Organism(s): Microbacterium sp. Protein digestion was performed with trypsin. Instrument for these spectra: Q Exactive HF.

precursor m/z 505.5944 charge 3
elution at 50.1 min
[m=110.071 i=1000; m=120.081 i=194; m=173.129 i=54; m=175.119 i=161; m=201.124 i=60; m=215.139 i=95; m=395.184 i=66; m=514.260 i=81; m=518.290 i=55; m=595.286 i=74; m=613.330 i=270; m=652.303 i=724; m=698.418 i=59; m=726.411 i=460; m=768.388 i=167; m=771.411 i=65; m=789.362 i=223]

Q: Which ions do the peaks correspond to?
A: 175.119 y1+, 595.286 y5+, 652.303 y6+, 789.362 y7+, 395.184 y7++, 514.260 b4+, 613.330 b5+, 726.411 b6+, 698.418 a6+, 110.071 immonium H, 120.081 immonium F

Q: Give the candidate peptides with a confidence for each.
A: DREIVLHGFESGR
Probability: 0.99

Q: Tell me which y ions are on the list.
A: y1, y5, y6 and y7.